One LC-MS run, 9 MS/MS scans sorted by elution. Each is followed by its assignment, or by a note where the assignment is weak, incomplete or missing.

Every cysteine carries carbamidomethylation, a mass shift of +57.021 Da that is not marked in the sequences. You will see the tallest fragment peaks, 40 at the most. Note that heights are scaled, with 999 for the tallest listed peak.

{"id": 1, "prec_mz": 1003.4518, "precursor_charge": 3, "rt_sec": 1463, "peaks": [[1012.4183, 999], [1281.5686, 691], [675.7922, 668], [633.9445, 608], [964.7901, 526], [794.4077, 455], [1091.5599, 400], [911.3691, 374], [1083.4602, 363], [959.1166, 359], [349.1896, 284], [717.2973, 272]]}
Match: (-17.03)-QEKPAEKPAETPVATS(+79.97)PTATDSTSGDSSR (0.55); or (-17.03)-QEKPAEKPAET(+79.97)PVATSPTATDSTSGDSSR (0.30)
The fragments leave the site open.
Protein: UV excision repair protein RAD23 homolog B (RAD23B, P54727); Protein positions: 145-173
Labelled peaks, taking the likeliest candidate: y3 = 349.1896, y14-H3PO4²⁺ = 675.7922, b7 = 794.4077, y9 = 911.3691, y10 = 1012.4183, y11 = 1083.4602, y13 = 1281.5686

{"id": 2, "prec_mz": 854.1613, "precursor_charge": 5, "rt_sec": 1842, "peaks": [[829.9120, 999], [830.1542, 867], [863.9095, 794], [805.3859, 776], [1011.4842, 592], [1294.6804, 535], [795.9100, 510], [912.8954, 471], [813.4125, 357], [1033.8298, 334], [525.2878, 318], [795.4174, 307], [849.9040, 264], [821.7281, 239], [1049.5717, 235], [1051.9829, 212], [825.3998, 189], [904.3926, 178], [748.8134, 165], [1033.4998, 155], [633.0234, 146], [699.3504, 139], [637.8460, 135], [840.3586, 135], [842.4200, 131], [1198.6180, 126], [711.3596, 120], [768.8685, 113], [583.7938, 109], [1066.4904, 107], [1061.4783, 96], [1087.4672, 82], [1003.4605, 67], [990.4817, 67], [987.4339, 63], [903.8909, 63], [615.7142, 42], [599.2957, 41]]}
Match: GSGEKPVSAPGDDTES(+79.97)LHS(+79.97)QGEEEFDM(+15.99)PQPPHGHVLHR (0.20); or GSGEKPVSAPGDDT(+79.97)ESLHS(+79.97)QGEEEFDM(+15.99)PQPPHGHVLHR (0.15); or GSGEKPVSAPGDDT(+79.97)ES(+79.97)LHSQGEEEFDM(+15.99)PQPPHGHVLHR (0.10)
The fragments leave the site open.
Labelled peaks, taking the likeliest candidate: y9²⁺ = 525.2878, y11²⁺ = 637.8460, y12²⁺ = 711.3596, y13²⁺ = 768.8685, b17-H3PO4²⁺ = 805.3859, b9 = 813.4125, y14²⁺ = 842.4200, y9 = 1049.5717

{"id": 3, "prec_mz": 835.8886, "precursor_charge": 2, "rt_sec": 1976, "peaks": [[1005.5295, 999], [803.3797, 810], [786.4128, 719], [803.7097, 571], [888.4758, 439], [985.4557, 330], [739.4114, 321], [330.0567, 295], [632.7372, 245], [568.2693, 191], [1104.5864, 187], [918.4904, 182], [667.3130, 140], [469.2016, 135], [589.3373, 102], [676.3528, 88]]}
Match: VGS(+79.97)QDVSLESSQAVGK (0.90)
Elemental formula: C65H112N19O30P; Theoretical neutral mass: 1669.7560 Da; Protein: Terminal nucleotidyltransferase 4B (TENT4B, Q8NDF8); Protein positions: 482-497; Order not shown by the fragments: V1-D5, L8-E9, S11-K16
Labelled peaks: b5-H3PO4 = 469.2016, b6-H3PO4 = 568.2693, y6 = 589.3373, y7 = 676.3528, y9 = 918.4904, y10 = 1005.5295, y11 = 1104.5864

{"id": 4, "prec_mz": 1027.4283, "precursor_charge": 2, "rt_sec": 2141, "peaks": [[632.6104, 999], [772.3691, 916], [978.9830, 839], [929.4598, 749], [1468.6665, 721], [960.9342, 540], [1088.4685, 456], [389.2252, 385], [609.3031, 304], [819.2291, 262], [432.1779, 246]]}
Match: IGGDAGTS(+79.97)LNSNDYGYGGQK (0.50); or IGGDAGT(+79.97)SLNSNDYGYGGQK (0.10)
The fragments leave the site open.
Labelled peaks, taking the likeliest candidate: y6 = 609.3031, y7 = 772.3691, y10 = 1088.4685

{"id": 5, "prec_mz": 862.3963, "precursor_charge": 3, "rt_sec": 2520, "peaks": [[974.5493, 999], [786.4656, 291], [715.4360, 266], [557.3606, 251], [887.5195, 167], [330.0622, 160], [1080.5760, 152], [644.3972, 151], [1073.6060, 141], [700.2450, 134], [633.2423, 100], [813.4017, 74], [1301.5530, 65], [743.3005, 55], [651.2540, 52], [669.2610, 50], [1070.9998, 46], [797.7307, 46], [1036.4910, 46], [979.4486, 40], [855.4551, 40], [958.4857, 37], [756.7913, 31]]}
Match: SSSSSS(+79.97)QPEHSAM(+15.99)LVSTAASPSLIK (0.20); or SSSSSSQPEHS(+79.97)AM(+15.99)LVSTAASPSLIK (0.15); or SSSSS(+79.97)SQPEHSAM(+15.99)LVSTAASPSLIK (0.10); or SSSS(+79.97)SSQPEHSAM(+15.99)LVSTAASPSLIK (0.10)
The fragments leave the site open.
Labelled peaks, taking the likeliest candidate: y5 = 557.3606, b7-H3PO4 = 633.2423, y6 = 644.3972, b13-H3PO4²⁺ = 651.2540, internal PEHSAM(+15.99) = 669.2610, b13²⁺ = 700.2450, y7 = 715.4360, b14²⁺ = 756.7913, y8 = 786.4656, y9 = 887.5195, y10 = 974.5493, y11 = 1073.6060

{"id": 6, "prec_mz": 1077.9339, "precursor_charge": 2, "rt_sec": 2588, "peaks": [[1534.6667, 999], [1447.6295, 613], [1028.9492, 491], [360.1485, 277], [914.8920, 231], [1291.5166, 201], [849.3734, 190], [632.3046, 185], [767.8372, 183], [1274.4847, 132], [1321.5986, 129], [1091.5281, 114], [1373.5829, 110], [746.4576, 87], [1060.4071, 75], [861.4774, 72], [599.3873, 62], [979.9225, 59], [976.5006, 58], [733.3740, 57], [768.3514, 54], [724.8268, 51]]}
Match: VEMYSGS(+79.97)DDDDDFNKLPK (0.80); or VEMYS(+79.97)GSDDDDDFNKLPK (0.15)
The fragments leave the site open.
Protein: Eukaryotic translation initiation factor 5B (EIF5B, O60841); Protein positions: 131-148
Labelled peaks, taking the likeliest candidate: y5 = 599.3873, y6 = 746.4576, y14-H3PO4²⁺ = 767.8372, y15-H3PO4²⁺ = 849.3734, y7 = 861.4774, y16-H3PO4²⁺ = 914.8920, y8 = 976.5006, prec-H3PO4²⁺ = 1028.9492, y9 = 1091.5281, y11 = 1321.5986, y13-H3PO4 = 1447.6295, y14-H3PO4 = 1534.6667

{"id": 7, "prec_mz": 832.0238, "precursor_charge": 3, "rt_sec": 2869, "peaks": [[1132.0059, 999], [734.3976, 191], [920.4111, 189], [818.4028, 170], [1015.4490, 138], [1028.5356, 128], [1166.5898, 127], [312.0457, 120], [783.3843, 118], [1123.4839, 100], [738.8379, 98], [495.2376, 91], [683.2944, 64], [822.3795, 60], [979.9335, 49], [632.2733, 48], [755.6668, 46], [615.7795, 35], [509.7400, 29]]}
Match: APAGQEEPGT(+79.97)PPSS(+79.97)PLSAEQLDR (0.45); or APAGQEEPGT(+79.97)PPS(+79.97)SPLSAEQLDR (0.10)
The fragments leave the site open.
Labelled peaks, taking the likeliest candidate: b7 = 683.2944, y13²⁺ = 738.8379, y7 = 818.4028, b10-H3PO4 = 920.4111, y9 = 1028.5356

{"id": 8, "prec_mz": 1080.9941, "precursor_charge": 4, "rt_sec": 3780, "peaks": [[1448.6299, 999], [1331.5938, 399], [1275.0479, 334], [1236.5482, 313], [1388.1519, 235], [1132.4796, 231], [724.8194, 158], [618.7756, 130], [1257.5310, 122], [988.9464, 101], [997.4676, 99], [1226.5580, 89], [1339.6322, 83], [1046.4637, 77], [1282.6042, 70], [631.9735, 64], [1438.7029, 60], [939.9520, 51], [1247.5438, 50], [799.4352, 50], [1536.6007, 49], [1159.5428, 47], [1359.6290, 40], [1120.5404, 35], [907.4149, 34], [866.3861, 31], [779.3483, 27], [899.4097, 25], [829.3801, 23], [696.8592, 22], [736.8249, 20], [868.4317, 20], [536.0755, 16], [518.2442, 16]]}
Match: no peptide assigned

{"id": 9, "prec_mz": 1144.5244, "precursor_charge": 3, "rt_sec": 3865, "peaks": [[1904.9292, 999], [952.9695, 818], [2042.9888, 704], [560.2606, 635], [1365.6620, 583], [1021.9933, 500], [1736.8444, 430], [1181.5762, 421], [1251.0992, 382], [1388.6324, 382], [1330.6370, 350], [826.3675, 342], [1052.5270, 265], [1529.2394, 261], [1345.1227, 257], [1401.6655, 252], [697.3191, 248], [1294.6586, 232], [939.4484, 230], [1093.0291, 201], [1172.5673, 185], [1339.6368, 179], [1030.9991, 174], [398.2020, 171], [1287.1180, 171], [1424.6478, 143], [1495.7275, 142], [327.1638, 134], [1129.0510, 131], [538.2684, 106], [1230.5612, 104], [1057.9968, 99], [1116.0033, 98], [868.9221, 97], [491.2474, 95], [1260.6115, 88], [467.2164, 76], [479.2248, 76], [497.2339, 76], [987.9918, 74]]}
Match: unknown

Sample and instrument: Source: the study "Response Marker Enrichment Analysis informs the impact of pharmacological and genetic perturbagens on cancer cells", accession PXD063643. The sample derives from Homo sapiens. Recorded for this sample: strain: HL-60; material: acute myeloid leukaemia cell line cells; health: acute myeloid leukaemia; treatment: cytarabine; dose: 2 µM; time: 6 h; extract: phosphopeptide enrichment (TiO2). Proteolysis was carried out with trypsin. Data were collected on Q Exactive.